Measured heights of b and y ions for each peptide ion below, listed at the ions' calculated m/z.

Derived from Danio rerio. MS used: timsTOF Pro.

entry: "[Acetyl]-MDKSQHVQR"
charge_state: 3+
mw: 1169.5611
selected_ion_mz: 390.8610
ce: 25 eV
masses: [270.156, 289.085, 303.178, 334.185, 377.701, 385.169, 402.246, 441.749, 499.262, 504.212, 539.305, 632.271, 667.363, 754.395, 882.490]
heights: [19, 11, 48, 12, 22, 22, 100, 27, 24, 16, 58, 14, 20, 39, 10]
ann: ["y4^2+", "b2", "y2", "y5^2+", "y6^2+", "b6^2+", "y3", "y7^2+", "y8^2+", "b4", "y4", "b5", "y5", "y6", "y7"]

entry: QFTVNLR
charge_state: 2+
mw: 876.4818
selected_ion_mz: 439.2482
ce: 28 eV
masses: [276.134, 288.203, 377.182, 402.246, 501.314, 602.362, 703.377, 749.430]
heights: [7, 18, 11, 100, 68, 90, 10, 19]
ann: ["b2", "y2", "b3", "y3", "y4", "y5", "b6", "y6"]

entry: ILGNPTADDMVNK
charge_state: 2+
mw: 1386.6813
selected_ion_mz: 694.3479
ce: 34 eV
masses: [227.175, 261.156, 284.197, 360.224, 398.240, 491.265, 495.293, 596.340, 606.292, 667.377, 721.319, 782.404, 792.356, 893.403, 897.431, 990.456, 1028.472, 1104.499, 1127.540, 1161.521, 1241.583, 1274.604]
heights: [12, 7, 1, 11, 34, 17, 5, 3, 19, 1, 11, 1, 15, 11, 2, 100, 5, 4, 4, 18, 1, 2]
ann: ["b2", "y2", "b3", "y3", "b4", "y4", "b5", "b6", "y5", "b7", "y6", "b8", "y7", "y8", "b9", "y9", "b10", "y10", "b11", "y11", "b12", "y12"]

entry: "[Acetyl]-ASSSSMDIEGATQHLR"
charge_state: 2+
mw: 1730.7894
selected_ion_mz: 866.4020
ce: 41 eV
masses: [288.119, 288.203, 375.151, 425.262, 462.183, 553.320, 593.224, 654.368, 708.250, 725.405, 782.427, 821.335, 911.469, 1024.553, 1139.580, 1270.621, 1357.653, 1444.601, 1444.685]
heights: [22, 28, 35, 58, 28, 19, 21, 41, 11, 20, 14, 7, 100, 13, 11, 15, 13, 6, 19]
ann: ["b3", "y2", "b4", "y3", "b5", "y4", "b6", "y5", "b7", "y6", "y7", "b8", "y8", "y9", "y10", "y11", "y12", "b14", "y13"]

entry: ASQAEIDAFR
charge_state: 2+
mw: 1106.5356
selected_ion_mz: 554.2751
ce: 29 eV
masses: [287.135, 322.187, 358.172, 393.224, 487.215, 508.251, 600.299, 621.336, 750.378, 821.415, 933.431, 949.474, 1036.506]
heights: [20, 21, 30, 32, 20, 49, 13, 53, 32, 100, 8, 13, 8]
ann: ["b3", "y2", "b4", "y3", "b5", "y4", "b6", "y5", "y6", "y7", "b9", "y8", "y9"]

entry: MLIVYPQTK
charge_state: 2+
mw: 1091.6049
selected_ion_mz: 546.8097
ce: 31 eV
masses: [245.132, 248.160, 358.216, 376.219, 457.284, 473.272, 620.348, 636.335, 717.400, 735.404, 848.488, 961.572]
heights: [15, 6, 10, 5, 2, 100, 1, 27, 1, 15, 5, 2]
ann: ["b2", "y2", "b3", "y3", "b4", "y4", "b5", "y5", "b6", "y6", "y7", "y8"]

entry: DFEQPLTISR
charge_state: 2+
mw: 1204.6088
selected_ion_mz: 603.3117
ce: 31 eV
masses: [262.151, 263.103, 375.235, 392.145, 476.283, 520.204, 589.367, 617.257, 686.420, 730.341, 814.478, 831.388, 943.521]
heights: [5, 11, 19, 15, 5, 2, 25, 7, 100, 12, 12, 3, 9]
ann: ["y2", "b2", "y3", "b3", "y4", "b4", "y5", "b5", "y6", "b6", "y7", "b7", "y8"]

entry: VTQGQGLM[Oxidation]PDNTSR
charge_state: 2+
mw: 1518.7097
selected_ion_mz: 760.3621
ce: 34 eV
masses: [262.151, 329.182, 386.203, 477.242, 514.262, 571.283, 592.269, 684.367, 689.321, 831.403, 836.357, 949.441, 1006.462, 1134.521, 1191.542]
heights: [42, 26, 16, 50, 27, 14, 40, 43, 100, 23, 22, 9, 31, 38, 27]
ann: ["y2", "b3", "b4", "y4", "b5", "b6", "y5", "b7", "y6", "b8", "y7", "y8", "y9", "y10", "y11"]